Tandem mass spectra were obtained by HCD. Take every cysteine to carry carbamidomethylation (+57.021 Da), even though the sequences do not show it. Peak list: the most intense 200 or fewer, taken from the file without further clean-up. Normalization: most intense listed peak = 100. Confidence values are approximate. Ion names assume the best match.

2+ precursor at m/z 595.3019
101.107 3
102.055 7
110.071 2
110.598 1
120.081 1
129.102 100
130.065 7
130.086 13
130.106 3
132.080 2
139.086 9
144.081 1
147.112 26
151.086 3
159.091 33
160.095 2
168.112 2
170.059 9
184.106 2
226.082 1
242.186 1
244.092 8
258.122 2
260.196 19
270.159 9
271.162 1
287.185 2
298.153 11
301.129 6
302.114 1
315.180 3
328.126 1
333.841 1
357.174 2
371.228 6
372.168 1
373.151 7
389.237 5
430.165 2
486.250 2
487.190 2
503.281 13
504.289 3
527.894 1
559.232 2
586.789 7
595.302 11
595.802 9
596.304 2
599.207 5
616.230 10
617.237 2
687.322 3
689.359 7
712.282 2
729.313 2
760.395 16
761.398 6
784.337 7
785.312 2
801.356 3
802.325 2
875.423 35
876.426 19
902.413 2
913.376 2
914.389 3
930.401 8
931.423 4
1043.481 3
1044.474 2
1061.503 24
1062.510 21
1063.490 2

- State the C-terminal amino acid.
  Residue: lysine (K).

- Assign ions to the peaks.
  101.11 -> a1; 102.06 -> immonium E; 129.10 -> y1-H2O; 130.09 -> y1-NH3; 130.11 -> y1-H2O isotope; 147.11 -> y1; 159.09 -> immonium W; 160.10 -> immonium W isotope; 226.08 -> internal NE-H2O; 242.19 -> y2-H2O; 244.09 -> internal NE; 258.12 -> internal AW; 260.20 -> y2; 287.19 -> a2; 298.15 -> b2-NH3; 301.13 -> internal WN; 302.11 -> internal WD; 315.18 -> b2; 357.17 -> internal NEL; 371.23 -> y3-H2O; 372.17 -> internal AWN; 373.15 -> internal WDA; 389.24 -> y3; 486.25 -> y4-NH3; 487.19 -> internal DAWN; 503.28 -> y4; 504.29 -> y4 isotope; 586.79 -> parent-NH3++; 595.30 -> parent++; 595.80 -> parent++ isotope; 596.30 -> parent++ 2nd isotope; 687.32 -> b5; 689.36 -> y5; 760.40 -> y6; 761.40 -> y6 isotope; 784.34 -> b6-NH3; 801.36 -> b6; 875.42 -> y7; 876.43 -> y7 isotope; 902.41 -> a7; 913.38 -> b7-NH3; 930.40 -> b7; 1043.48 -> b8; 1061.50 -> y8; 1062.51 -> y8 isotope

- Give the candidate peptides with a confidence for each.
    KWDAWNELK, 99%

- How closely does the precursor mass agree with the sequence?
  The computed m/z is 595.3037; the error is therefore -2.9 ppm.

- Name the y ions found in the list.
  y1, y2, y3, y4, y5, y6, y7 and y8.

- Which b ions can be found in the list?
  b2, b5, b6, b7 and b8.

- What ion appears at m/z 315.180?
  It is b2 at m/z 315.180: the first 2 residues (KW), charge 1+.